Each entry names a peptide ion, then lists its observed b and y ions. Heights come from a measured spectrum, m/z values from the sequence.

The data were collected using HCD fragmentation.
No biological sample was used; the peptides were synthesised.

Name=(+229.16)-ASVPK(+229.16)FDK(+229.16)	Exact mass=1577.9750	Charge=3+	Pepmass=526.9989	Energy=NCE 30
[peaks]
> 1092.682 6 [y5]
> 639.895 42 [y7++]
> 638.371 11 [y3]
> 602.361 100 [b7++]
> 596.379 14 [y6++]
> 546.845 82 [y5++]
> 544.847 10 [b6++]
> 491.303 8 [y2]
> 487.308 31 [b3]
> 471.313 16 [b5++]
> 388.239 16 [b2]
> 376.276 66 [y1]
> 301.207 21 [b1]

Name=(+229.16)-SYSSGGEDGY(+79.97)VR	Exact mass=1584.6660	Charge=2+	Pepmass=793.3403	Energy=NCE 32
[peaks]
> 1411.562 10 [b11]
> 1312.493 10 [b10]
> 1269.478 9 [y11]
> 1106.415 12 [y10]
> 1069.464 8 [b9]
> 1019.383 9 [y9]
> 1012.442 56 [b8]
> 932.351 10 [y8]
> 897.415 16 [b7]
> 875.329 6 [y7]
> 818.308 2 [y6]
> 768.373 7 [b6]
> 711.351 8 [b5]
> 689.265 17 [y5]
> 654.330 11 [b4]
> 574.238 100 [y4]
> 567.298 16 [b3]
> 517.217 2 [y3]
> 480.266 20 [b2]
> 317.202 27 [b1]
> 274.187 5 [y2]
> 175.119 46 [y1]

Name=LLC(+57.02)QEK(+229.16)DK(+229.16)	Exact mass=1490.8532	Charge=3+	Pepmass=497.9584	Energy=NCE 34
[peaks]
> 689.892 15 [y7++]
> 633.350 100 [y6++]
> 553.335 41 [y5++]
> 491.303 8 [y2]
> 489.305 33 [y4++]
> 424.784 19 [y3++]
> 387.206 4 [b3]
> 376.276 11 [y1]
> 227.175 7 [b2]

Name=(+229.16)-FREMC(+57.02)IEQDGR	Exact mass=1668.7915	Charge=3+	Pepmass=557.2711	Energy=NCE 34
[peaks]
> 1008.424 1 [y8]
> 877.383 3 [y7]
> 748.347 5 [b10++]
> 719.836 63 [b9++]
> 717.353 6 [y6]
> 662.323 7 [b8++]
> 604.269 14 [y5]
> 598.294 17 [b7++]
> 533.772 6 [b6++]
> 477.230 9 [b5++]
> 475.226 8 [y4]
> 397.215 3 [b4++]
> 377.239 1 [b1]
> 347.167 4 [y3]
> 331.695 4 [b3++]
> 267.173 4 [b2++]
> 232.140 100 [y2]
> 175.119 7 [y1]

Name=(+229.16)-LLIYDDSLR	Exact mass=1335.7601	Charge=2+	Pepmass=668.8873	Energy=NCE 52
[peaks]
> 962.540 3 [b6]
> 847.513 3 [b5]
> 768.352 1 [y6]
> 732.486 1 [b4]
> 605.289 2 [y5]
> 569.422 17 [b3]
> 490.262 17 [y4]
> 456.338 52 [b2]
> 375.235 52 [y3]
> 343.254 84 [b1]
> 288.203 10 [y2]
> 175.119 100 [y1]

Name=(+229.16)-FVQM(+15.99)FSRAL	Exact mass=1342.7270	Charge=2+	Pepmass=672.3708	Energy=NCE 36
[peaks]
> 967.503 7 [y8]
> 898.469 4 [b5]
> 868.435 5 [y7]
> 751.401 16 [b4]
> 740.376 2 [y6]
> 606.823 5 [b8++]
> 604.366 75 [b3]
> 593.341 23 [y5]
> 571.305 20 [b7++]
> 484.255 1 [y8++]
> 476.307 61 [b2]
> 446.272 13 [y4]
> 377.239 100 [b1]
> 359.240 16 [y3]
> 203.139 21 [y2]
> 132.102 11 [y1]

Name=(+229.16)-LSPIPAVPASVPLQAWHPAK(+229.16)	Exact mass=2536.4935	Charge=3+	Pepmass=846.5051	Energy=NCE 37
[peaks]
> 1630.927 4 [y13]
> 1533.874 2 [y12]
> 1462.837 1 [y11]
> 1276.736 18 [y9]
> 1261.772 13 [b11]
> 1179.684 2 [y8]
> 1162.703 7 [b10]
> 1075.671 3 [b9]
> 1066.599 3 [y7]
> 949.546 1 [y16++]
> 938.541 8 [y6]
> 907.581 58 [b7]
> 867.504 9 [y5]
> 815.967 5 [y13++]
> 808.513 33 [b6]
> 688.406 1 [y10++]
> 681.424 18 [y4]
> 640.423 46 [b4]
> 638.872 15 [y9++]
> 544.366 100 [y3]
> 533.803 1 [y7++]
> 527.339 2 [b3]
> 469.774 1 [y6++]
> 447.313 12 [y2]
> 434.256 1 [y5++]
> 430.286 15 [b2]
> 376.276 20 [y1]
> 343.254 11 [b1]
> 341.216 5 [y4++]
> 272.686 3 [y3++]

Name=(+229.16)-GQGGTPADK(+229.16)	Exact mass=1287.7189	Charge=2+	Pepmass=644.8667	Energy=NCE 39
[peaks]
> 1002.542 5 [y8]
> 913.458 65 [b8]
> 874.483 18 [y7]
> 817.462 8 [y6]
> 798.431 8 [b7]
> 659.393 74 [y4]
> 630.341 51 [b5]
> 529.293 14 [b4]
> 491.303 7 [y2]
> 472.272 10 [b3]
> 415.250 26 [b2]
> 376.276 100 [y1]
> 287.192 22 [b1]

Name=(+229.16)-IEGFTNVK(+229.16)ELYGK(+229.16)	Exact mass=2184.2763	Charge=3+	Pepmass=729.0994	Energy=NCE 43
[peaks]
> 1195.745 8 [y6]
> 990.546 26 [b7]
> 922.022 18 [y12++]
> 905.511 5 [b12++]
> 891.477 49 [b6]
> 877.000 7 [b11++]
> 857.501 14 [y11++]
> 838.487 39 [y5]
> 828.990 3 [y10++]
> 795.469 15 [b10++]
> 777.434 24 [b5]
> 755.456 13 [y9++]
> 738.927 43 [b9++]
> 709.445 50 [y4]
> 704.932 9 [y8++]
> 676.387 40 [b4]
> 674.405 33 [b8++]
> 647.910 9 [y7++]
> 598.376 20 [y6++]
> 596.361 82 [y3]
> 529.318 40 [b3]
> 472.297 77 [b2]
> 433.297 100 [y2]
> 376.276 49 [y1]
> 343.254 83 [b1]

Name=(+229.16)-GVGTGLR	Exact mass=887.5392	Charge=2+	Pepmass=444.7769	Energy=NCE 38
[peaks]
> 714.435 9 [b6]
> 602.362 14 [y6]
> 601.351 41 [b5]
> 544.329 9 [b4]
> 503.294 6 [y5]
> 446.272 2 [y4]
> 443.282 6 [b3]
> 386.260 9 [b2]
> 288.203 4 [y2]
> 287.192 6 [b1]
> 175.119 100 [y1]

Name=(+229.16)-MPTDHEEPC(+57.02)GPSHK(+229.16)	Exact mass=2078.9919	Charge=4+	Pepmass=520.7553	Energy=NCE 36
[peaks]
> 1069.482 16 [b7]
> 1011.524 6 [y7]
> 914.472 6 [y6]
> 811.397 7 [b5]
> 754.441 20 [y5]
> 697.419 16 [y4]
> 692.297 12 [b10++]
> 674.338 100 [b4]
> 663.786 6 [b9++]
> 635.308 12 [y9++]
> 600.367 17 [y3]
> 583.771 10 [b8++]
> 570.787 4 [y8++]
> 559.311 8 [b3]
> 535.245 54 [b7++]
> 513.335 29 [y2]
> 506.266 60 [y7++]
> 470.723 31 [b6++]
> 469.561 11 [y10+++]
> 457.739 14 [y6++]
> 406.202 25 [b5++]
> 377.724 12 [y5++]
> 376.276 51 [y1]
> 361.211 22 [b1]
> 349.213 7 [y4++]
> 300.687 5 [y3++]
> 257.171 22 [y2++]

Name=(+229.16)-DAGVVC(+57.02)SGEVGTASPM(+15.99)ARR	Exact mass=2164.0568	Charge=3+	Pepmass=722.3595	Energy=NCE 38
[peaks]
> 1104.519 22 [b9]
> 975.477 11 [b8]
> 918.455 7 [b7]
> 831.423 15 [b6]
> 671.393 78 [b5]
> 572.324 100 [b4]
> 531.280 11 [y10++]
> 481.745 4 [y9++]
> 473.256 33 [b3]
> 402.257 4 [y3]
> 345.197 33 [b1]
> 323.676 4 [y5++]
> 201.632 7 [y3++]
> 175.119 56 [y1]

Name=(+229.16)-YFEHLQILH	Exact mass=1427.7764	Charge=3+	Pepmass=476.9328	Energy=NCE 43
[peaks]
> 919.488 3 [b5]
> 806.403 21 [b4]
> 669.345 100 [b3]
> 540.302 35 [b2]
> 524.277 4 [b6++]
> 460.247 4 [b5++]
> 403.705 46 [b4++]
> 393.234 39 [b1]
> 382.245 1 [y3]
> 269.161 11 [y2]
> 156.077 72 [y1]

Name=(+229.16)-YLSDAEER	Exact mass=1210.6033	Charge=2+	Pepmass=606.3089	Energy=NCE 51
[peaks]
> 819.384 3 [y7]
> 779.414 3 [b5]
> 708.377 66 [b4]
> 706.300 2 [y6]
> 619.268 2 [y5]
> 593.350 12 [b3]
> 506.318 20 [b2]
> 504.241 36 [y4]
> 433.204 4 [y3]
> 393.234 54 [b1]
> 304.162 50 [y2]
> 175.119 100 [y1]